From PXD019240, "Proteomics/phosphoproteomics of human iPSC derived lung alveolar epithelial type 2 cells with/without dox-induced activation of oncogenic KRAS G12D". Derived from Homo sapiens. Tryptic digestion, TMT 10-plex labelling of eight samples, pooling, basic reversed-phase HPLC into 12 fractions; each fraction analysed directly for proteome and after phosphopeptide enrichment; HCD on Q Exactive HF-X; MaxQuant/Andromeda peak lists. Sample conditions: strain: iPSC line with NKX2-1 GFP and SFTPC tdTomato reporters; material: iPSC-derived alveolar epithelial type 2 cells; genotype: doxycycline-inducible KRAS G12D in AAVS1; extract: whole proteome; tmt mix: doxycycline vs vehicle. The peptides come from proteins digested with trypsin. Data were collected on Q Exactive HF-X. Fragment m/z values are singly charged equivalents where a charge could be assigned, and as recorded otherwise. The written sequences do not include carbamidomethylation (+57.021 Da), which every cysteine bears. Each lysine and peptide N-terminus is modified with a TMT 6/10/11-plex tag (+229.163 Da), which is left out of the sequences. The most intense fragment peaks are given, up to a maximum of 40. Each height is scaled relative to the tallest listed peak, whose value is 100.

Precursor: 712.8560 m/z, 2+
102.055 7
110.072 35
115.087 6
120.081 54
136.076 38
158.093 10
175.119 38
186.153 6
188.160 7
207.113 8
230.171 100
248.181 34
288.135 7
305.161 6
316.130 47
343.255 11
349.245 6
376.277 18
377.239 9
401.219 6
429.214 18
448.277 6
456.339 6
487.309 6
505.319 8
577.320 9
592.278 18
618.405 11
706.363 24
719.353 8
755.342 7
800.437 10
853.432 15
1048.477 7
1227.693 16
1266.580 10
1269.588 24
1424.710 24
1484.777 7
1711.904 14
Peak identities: y(1) +R = 175.12, y(5) = 719.35, y(8) +AEE = 1048.48, b(1) +F = 377.24, b(2) +A = 448.28, b(3) +E = 577.32, b(4) +E = 706.36, b(5) +F = 853.43, y(1)-NH3 = 158.09, y(2)-NH3 = 305.16, a(1) = 349.25, precursor = 1424.71, immonium E = 102.06, immonium F = 120.08, immonium Y = 136.08, cleaved tag = 230.17
ID: FAEEFYSFR
Confidence in the match: near certain
Alternative assignments: none
Error: -0.0 ppm
Backbone bonds with an ion: 6 of 8
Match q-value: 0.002
Protein: Cell division cycle-associated 7-like protein (CDCA7L, Q96GN5)
Neutral mass: 1423.697 Da
Residues the ladder does not order: Y6-F8